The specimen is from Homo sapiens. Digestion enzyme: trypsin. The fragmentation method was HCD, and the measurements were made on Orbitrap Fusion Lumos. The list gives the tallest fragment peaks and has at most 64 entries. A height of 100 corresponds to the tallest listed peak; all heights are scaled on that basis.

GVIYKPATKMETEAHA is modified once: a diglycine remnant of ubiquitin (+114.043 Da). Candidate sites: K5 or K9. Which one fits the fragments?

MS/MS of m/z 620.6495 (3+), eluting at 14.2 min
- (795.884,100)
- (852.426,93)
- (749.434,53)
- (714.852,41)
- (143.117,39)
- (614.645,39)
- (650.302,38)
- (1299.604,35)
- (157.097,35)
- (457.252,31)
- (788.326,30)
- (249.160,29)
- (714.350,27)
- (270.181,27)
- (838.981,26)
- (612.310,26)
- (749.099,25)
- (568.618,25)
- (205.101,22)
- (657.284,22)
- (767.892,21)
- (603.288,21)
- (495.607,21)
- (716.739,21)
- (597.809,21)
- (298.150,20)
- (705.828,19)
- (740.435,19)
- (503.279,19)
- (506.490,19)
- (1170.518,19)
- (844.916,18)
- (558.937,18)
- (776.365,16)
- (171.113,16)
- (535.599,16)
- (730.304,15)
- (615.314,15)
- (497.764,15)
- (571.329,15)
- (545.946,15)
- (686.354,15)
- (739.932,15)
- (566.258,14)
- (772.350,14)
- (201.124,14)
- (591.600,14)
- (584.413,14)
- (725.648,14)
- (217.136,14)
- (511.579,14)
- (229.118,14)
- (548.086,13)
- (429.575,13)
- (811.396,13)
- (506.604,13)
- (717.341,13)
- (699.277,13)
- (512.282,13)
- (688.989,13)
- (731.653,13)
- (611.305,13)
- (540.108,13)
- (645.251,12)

Agreement with y9++ at 566.258, y11++ at 650.302 and y11 at 1299.604 is found for K9 but not for K5. Result: site K9, GVIYKPATK(gg)METEAHA.

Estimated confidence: 99%
Ion assignments: {"b2": 157.10, "b3": 270.18, "y3": 298.15, "int(PATK(gg))": 512.28, "y9++": 566.26, "y14+++": 568.62, "precursor-H2O+++": 614.65, "y11++": 650.30, "y6": 657.28, "y12++": 714.35, "y12++ iso1": 714.85, "y7": 788.33, "y13++": 795.88, "y14++": 852.43, "y11": 1299.60}